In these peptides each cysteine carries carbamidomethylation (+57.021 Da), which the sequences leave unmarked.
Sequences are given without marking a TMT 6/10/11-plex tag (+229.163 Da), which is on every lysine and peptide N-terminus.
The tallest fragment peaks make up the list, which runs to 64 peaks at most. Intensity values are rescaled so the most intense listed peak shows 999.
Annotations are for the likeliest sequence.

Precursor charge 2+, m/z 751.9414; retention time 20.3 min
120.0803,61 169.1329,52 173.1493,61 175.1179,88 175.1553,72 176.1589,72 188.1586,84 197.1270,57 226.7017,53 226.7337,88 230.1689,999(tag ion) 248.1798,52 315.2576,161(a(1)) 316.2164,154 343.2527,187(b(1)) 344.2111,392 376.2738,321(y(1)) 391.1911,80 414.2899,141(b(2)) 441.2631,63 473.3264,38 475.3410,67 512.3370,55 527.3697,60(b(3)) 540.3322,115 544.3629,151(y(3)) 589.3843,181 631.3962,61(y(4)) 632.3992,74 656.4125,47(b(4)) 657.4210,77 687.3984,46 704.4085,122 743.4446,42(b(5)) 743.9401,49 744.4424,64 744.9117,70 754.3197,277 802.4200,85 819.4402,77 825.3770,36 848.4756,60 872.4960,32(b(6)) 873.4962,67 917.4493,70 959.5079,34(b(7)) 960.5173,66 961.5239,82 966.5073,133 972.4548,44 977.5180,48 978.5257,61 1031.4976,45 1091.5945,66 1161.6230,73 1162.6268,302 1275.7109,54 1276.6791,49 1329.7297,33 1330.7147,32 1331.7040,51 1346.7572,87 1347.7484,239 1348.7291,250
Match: IALESESPAK
Probability correct: 99%
Other candidates: none
Explained intensity: 32% | Bonds covered: 8 of 9 | Measured neutral mass: 1501.868 Da | Order not fixed by the main ion series: P8-A9

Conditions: Material from Arabidopsis thaliana was analysed. Recorded for this sample: material: whole seedlings. Digested with trypsin. Note that the data were acquired on Q Exactive with HCD fragmentation.